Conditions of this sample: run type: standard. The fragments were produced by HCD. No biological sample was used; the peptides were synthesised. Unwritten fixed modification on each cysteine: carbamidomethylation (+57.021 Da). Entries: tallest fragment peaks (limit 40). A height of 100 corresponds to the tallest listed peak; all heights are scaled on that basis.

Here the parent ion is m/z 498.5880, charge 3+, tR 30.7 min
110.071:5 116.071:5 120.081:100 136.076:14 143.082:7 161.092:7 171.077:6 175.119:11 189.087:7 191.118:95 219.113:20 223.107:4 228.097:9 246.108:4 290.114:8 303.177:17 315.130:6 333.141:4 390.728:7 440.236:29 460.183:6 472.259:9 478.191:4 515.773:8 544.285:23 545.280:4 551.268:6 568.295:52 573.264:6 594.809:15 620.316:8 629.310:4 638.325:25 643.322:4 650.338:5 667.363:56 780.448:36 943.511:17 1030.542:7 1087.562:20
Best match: AFSTGSYLVQHQR
P(correct): 99%
Modifications: none
Calculated monoisotopic mass: 1492.7423 Da
Precursor error: -0.1 ppm
Bond coverage: 11 of 12
Observed mass: 1492.742 Da
Residues the ladder does not order: A1-F2
Fragment annotation:
110.071 5 immonium H
116.071 5 unknown
120.081 100 immonium F
136.076 14 immonium Y
143.082 7 unknown
161.092 7 internal-ST-CO
171.077 6 internal-ST-H2O
175.119 11 y1+
189.087 7 internal-ST
191.118 95 a2+
219.113 20 b2+
223.107 4 unknown
228.097 9 internal-STG-H2O
246.108 4 internal-STG
290.114 8 unknown
303.177 17 y2+
315.130 6 unknown
333.141 4 internal-STGS
390.728 7 y6++
440.236 29 y3+
460.183 6 unknown
472.259 9 y7++
478.191 4 unknown
515.773 8 y8++
544.285 23 y9++
545.280 4 unknown
551.268 6 y4-NH3+
568.295 52 y4+
573.264 6 unknown
594.809 15 y10++
620.316 8 unknown
629.310 4 unknown
638.325 25 y11++
643.322 4 unknown
650.338 5 y5-NH3+
667.363 56 y5+
780.448 36 y6+
943.511 17 y7+
1030.542 7 y8+
1087.562 20 y9+